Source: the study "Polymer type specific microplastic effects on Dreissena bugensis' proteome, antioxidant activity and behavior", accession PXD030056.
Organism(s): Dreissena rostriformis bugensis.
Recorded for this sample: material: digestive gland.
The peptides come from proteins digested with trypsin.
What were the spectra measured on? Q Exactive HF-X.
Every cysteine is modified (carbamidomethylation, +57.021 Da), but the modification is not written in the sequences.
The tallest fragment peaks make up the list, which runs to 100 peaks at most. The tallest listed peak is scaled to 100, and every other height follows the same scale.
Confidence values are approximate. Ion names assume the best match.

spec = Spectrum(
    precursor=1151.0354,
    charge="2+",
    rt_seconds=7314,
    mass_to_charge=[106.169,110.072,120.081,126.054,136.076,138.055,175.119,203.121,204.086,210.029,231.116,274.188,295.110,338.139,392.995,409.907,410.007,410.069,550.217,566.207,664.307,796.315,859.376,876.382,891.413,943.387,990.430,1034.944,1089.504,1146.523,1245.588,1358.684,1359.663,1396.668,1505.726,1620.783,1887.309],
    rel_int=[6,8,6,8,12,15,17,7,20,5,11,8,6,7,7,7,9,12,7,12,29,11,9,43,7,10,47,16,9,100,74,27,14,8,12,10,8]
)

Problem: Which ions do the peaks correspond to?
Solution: y1 +R at 175.119, y2 +V at 274.188, y5 +TCE at 664.307, y7 +PD at 876.382, y8 +N at 990.430, y9 +V at 1089.504, y10 +G at 1146.523, y11 +V at 1245.588, y12 +I at 1358.684, y13 +F at 1505.726, y14 +D at 1620.783, b2 +VM at 231.116, b7 at 796.315, b8 +F at 943.387, a2 at 203.121, internal MY at 295.110, Imm-F at 120.081, Imm-Y at 136.076

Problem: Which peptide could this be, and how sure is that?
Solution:
* VMYSEADFIVGVNPDTCEVR	99%

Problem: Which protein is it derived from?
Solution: Uncharacterized protein (DPMN_097428, A0A9D4LA92, Dreissena polymorpha), residues 413 to 432.

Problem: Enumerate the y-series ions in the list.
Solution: y1, y2, y5, y7, y8, y9, y10, y11, y12, y13 and y14.

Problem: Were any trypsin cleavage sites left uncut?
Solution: It has none.

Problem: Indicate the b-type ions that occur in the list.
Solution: b2, b7 and b8.